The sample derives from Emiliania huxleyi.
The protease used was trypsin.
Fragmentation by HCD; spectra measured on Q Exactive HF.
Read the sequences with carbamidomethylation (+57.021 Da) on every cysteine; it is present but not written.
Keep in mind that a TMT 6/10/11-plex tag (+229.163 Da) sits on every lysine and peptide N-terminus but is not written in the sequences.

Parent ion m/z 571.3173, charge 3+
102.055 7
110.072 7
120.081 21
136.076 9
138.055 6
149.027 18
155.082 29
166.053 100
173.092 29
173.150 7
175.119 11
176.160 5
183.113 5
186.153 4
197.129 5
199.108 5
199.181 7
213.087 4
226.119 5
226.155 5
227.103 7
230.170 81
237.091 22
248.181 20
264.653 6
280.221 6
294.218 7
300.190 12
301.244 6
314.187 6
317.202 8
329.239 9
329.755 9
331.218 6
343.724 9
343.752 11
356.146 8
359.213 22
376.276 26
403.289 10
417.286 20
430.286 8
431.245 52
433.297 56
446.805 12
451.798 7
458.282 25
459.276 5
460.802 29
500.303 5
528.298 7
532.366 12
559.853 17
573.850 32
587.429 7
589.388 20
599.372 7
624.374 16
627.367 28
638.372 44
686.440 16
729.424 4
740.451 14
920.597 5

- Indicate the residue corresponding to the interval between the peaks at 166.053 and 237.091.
  The gap comes to 71.038. The residue that fits is alanine (A), residue mass 71.037.

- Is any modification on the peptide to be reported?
  Yes, namely oxidation on M11.

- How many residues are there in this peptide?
  Peptide length = 11 residues.

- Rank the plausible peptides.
  1. KVFSPEEISAM[Oxidation] [firm, 99%]

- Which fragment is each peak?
  166.05: y1
237.09: y2
587.43: b1
294.22: b1++
343.75: b2++
417.29: b3++
920.60: b4
460.80: b4++
573.85: b6++
638.37: b7++
173.09: y2-CH4SO
451.80: b4-H2O++
729.42: b9-H2O++
356.15: int(PEE)
102.06: imm E
120.08: imm F
230.17: intact tag

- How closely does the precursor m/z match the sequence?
  The calculated m/z equals 571.3162; accordingly, the error equals +1.9 ppm.

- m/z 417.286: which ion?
  Ion b3++ is the peak at m/z 417.286: the first 3 residues (KVF), charge 2+.

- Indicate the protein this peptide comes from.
  Heat shock protein 70 (EMIHUDRAFT_442092, R1F8P6), residues 132 to 142 (shared; other genes: 1).